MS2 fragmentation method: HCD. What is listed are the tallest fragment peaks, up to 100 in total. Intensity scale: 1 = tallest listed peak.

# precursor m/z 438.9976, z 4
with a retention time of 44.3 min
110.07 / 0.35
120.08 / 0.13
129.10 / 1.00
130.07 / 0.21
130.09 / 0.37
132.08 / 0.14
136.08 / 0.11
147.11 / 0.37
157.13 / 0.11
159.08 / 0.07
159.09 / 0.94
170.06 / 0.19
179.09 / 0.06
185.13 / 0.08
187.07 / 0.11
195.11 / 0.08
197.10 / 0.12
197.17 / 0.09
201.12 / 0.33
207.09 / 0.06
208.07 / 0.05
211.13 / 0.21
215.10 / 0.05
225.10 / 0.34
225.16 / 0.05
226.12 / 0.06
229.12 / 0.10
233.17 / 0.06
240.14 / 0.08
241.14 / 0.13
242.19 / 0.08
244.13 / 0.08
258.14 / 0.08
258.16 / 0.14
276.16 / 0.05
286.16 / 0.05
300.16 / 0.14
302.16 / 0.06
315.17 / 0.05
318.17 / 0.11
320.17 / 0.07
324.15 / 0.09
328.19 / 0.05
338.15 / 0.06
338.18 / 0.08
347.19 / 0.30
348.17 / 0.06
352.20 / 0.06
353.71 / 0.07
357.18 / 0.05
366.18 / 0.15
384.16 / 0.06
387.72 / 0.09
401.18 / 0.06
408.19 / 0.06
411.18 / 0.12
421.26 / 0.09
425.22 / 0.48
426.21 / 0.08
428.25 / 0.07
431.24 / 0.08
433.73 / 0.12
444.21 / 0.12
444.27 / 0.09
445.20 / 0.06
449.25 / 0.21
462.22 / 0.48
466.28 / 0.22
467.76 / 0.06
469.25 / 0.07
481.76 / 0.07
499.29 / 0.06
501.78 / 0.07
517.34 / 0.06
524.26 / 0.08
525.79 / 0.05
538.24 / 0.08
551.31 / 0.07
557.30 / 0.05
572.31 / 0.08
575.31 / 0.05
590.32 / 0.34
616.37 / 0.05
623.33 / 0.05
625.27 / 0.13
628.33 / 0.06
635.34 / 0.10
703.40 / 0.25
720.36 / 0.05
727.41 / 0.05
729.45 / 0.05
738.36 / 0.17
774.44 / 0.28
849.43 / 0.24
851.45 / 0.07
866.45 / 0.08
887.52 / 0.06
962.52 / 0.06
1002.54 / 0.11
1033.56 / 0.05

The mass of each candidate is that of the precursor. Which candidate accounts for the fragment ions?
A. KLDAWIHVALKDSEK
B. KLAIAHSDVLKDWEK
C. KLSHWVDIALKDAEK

C, that is, KLSHWVDIALKDAEK. Matching b and y ions: 5 for A, 3 for B and 19 for C.

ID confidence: very high
Annotated peaks:
- 110.07: H immonium
- 129.10: y1-H2O
- 130.09: y1-NH3
- 147.11: y1
- 157.13: int. IA-CO
- 159.08: int. DA-CO
- 159.09: W immonium
- 185.13: int. IA
- 187.07: int. DA
- 197.10: int. SH-CO
- 201.12: int. LS
- 207.09: int. SH-H2O
- 215.10: int. VD
- 225.10: int. SH
- 225.16: b2-NH3
- 229.12: int. DI
- 242.19: b2
- 244.13: int. KD
- 258.14: y2-H2O
- 258.16: int. WV-CO
- 276.16: y2
- 286.16: int. WV
- 300.16: int. DIA
- 315.17: int. KDA
- 318.17: b5-NH3++
- 320.17: int. LSH-H2O
- 324.15: int. HW
- 328.19: int. VDI
- 338.18: int. LSH
- 347.19: y3
- 352.20: y6++
- 387.72: y7++
- 401.18: int. WVD
- 411.18: int. SHW
- 425.22: b7-NH3++
- 428.25: int. ALKD
- 433.73: b7++
- 444.21: y4-H2O
- 444.27: y8++
- 445.20: y4-NH3
- 449.25: b4-NH3
- 462.22: y4
- 466.28: b4
- 481.76: b8-NH3++
- 501.78: y9++
- 524.26: int. LSHW
- 525.79: b9++
- 538.24: int. HWVD
- 551.31: y10++
- 572.31: y5-H2O
- 590.32: y5
- 635.34: b5-NH3
- 703.40: y6
- 774.44: y7
- 849.43: b7-NH3
- 866.45: b7
- 887.52: y8
- 962.52: b8-NH3
- 1002.54: y9
- 1033.56: b9-NH3